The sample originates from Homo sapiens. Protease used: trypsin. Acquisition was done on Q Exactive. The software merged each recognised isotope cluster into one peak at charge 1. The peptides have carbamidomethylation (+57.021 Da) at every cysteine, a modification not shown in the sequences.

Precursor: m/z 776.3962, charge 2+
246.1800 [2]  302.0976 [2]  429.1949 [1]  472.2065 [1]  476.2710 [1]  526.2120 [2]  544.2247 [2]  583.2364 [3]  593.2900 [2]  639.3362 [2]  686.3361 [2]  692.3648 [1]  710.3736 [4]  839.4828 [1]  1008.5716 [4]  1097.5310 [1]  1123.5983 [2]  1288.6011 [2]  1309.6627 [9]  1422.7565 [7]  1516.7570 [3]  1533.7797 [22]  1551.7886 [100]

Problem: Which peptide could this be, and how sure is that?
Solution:
1. ELGEDGLKAYTEVK (99%)

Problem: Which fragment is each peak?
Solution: 1551.7886 p | 1309.6627 y12 | 1422.7565 y13 | 710.3736 y6 | 1008.5716 y9 | 583.2364 b6-H2O | 1288.6011 b12-H2O | 1123.5983 y10 | 246.1800 y2 | 526.2120 b5-H2O | 302.0976 internal-GED | 639.3362 y5 | 544.2247 b5 | 476.2710 y4 | 692.3648 y6-H2O | 429.1949 b4

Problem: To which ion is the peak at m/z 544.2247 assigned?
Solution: m/z 544.2247 is b5: the first 5 residues (ELGED), charge 1+.